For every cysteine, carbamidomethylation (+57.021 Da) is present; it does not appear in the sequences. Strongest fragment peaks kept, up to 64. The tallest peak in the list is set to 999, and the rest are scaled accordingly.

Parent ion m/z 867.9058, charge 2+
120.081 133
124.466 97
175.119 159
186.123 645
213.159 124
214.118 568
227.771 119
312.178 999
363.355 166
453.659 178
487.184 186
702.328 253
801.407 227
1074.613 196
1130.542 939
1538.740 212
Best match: NVFENPTMVQFDHR via the M+1 peak [0.90]
Molecular formula: C76H112N22O23S | Intensity explained: 75% | Source protein: Heme A synthase COX15 (COX15, Q7KZN9) | Protein positions: 314-327 | Taxon: Homo sapiens | Observed mass: 1733.797 Da (M+1 peak) | Order taken from the database: N1-V2, F3-N5, P6-M8, Q10-D12
Assigned peaks: {"175.119": "y1", "312.178": "y2", "702.328": "y5", "801.407": "y6", "1130.542": "y9", "214.118": "b2", "186.123": "a2", "120.081": "imm. F"}

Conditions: Taxon: Homo sapiens. Cleavage enzyme: trypsin. Fragmentation was carried out by HCD.